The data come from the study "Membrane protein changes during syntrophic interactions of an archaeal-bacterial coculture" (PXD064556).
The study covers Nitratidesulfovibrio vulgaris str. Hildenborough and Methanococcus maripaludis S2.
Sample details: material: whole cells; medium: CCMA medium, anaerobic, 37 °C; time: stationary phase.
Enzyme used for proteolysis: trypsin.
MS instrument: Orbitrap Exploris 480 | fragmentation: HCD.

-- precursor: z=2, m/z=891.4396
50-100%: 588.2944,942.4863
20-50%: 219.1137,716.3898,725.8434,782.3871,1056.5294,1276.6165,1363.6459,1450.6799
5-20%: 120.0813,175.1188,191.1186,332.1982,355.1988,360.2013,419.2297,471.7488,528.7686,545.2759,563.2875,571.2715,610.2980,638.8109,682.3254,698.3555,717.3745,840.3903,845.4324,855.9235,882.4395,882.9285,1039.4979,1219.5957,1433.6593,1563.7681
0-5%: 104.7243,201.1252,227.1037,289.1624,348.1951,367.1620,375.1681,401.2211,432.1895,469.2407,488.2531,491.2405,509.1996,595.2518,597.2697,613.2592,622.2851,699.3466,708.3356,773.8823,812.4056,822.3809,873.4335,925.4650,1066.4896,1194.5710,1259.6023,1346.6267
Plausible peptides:
1) AFISSGYNPEKPMANR 0.99
PTMs: none | Calculated mass: 1780.8567 Da | Bonds covered: 15 of 15 | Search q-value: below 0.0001 | From protein: Sulfite reductase, dissimilatory-type subunit beta (dsvB, P45575) | Order not shown by the fragments: none
Marked peaks: immonium F 120.08, y1 175.12, a2 191.12, int. IS 201.13, b2 219.11, int. PE 227.10, y2 289.16, b3 332.20, int. FIS 348.20, int. PEK 355.20, y3 360.20, int. YNP 375.17, b4-H2O 401.22, b4 419.23, int. GYNP 432.19, int. NPEK 469.24, y8²⁺ 471.75, b5-H2O 488.25, y4 491.24, y9²⁺ 528.77, b6-H2O 545.28, b6 563.29, y5-NH3 571.27, y5 588.29, y10²⁺ 610.30, y11²⁺ 638.81, y12²⁺ 682.33, b7-H2O 708.34, y6 716.39, y13²⁺ 725.84, y14²⁺ 782.39, b8-H2O 822.38, b8 840.39, y7 845.43, y15²⁺ 855.92, p-H2O²⁺ 882.44, p-NH3²⁺ 882.93, y8-NH3 925.47, y8 942.49, y9-NH3 1039.50, y9 1056.53, b10 1066.49, b11 1194.57, y10 1219.60, y11 1276.62, y12-NH3 1346.63, y12 1363.65, y13-NH3 1433.66, y13 1450.68, y14 1563.77